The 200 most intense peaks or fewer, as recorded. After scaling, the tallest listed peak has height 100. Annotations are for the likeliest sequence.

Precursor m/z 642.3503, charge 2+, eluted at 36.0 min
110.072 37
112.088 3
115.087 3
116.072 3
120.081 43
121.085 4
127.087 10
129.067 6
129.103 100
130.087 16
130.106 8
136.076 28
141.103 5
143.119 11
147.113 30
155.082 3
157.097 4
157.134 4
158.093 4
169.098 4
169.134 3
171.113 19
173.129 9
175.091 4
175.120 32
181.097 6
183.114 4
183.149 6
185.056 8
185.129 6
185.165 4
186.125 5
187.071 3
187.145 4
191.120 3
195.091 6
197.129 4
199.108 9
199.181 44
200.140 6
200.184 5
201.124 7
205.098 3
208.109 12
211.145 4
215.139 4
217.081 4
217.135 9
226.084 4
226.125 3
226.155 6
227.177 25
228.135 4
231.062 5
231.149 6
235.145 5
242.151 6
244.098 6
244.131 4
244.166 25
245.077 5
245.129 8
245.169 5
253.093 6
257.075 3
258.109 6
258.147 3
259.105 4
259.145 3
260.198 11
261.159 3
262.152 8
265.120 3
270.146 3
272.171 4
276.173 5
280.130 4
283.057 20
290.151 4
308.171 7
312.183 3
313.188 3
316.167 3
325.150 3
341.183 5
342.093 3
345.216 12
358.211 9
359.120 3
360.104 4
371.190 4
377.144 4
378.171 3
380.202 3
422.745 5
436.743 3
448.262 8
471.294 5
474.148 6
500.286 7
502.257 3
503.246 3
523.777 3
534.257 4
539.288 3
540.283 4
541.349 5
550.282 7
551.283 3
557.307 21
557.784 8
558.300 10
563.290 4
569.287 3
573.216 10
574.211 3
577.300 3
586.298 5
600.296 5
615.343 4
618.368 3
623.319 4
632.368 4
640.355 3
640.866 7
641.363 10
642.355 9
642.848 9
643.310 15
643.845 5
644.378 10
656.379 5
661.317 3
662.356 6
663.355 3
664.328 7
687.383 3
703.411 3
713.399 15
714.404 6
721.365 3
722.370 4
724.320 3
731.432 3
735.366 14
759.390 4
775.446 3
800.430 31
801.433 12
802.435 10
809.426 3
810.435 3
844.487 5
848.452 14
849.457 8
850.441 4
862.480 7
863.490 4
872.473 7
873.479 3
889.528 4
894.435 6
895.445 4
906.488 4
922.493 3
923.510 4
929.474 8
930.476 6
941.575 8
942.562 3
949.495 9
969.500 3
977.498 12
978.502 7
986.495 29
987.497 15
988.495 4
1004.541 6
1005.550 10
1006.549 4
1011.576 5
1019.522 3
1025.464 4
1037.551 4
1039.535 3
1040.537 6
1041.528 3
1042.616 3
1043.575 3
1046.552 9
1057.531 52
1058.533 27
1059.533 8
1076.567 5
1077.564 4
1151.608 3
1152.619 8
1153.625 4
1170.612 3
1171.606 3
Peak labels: [(175.120, "y1 +R"), (290.151, "y2 +D"), (500.286, "y4 +PI"), (557.307, "y5 +G"), (656.379, "y6 +V"), (713.399, "y7 +G"), (800.430, "y8 +S"), (929.474, "y9 +E"), (986.495, "y10 +G"), (1057.531, "y11 +A"), (1170.612, "y12 +L"), (227.177, "b2 +LL"), (158.093, "y1-17"), (540.283, "y5-17"), (577.300, "y12-17^2"), (199.181, "a2"), (642.355, "p^2"), (242.151, "internal-LAG"), (244.131, "internal-SGV"), (258.109, "internal-AGE"), (112.088, "immonium R-17"), (200.184, "a2+i"), (714.404, "y7+i"), (801.433, "y8+i"), (802.435, "y8+2i"), (930.476, "y9+i"), (987.497, "y10+i"), (988.495, "y10+2i"), (1058.533, "y11+i"), (1059.533, "y11+2i"), (1171.606, "y12+i")]
Top candidate: LLAGESGVGPIDR - secure
Modified residues: none; Elemental formula: C55H94N16O19; Cleavages seen: 11 of 12; Order not shown by the fragments: P10-I11

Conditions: Peptides were generated by digestion with trypsin. Which fragmentation method? HCD.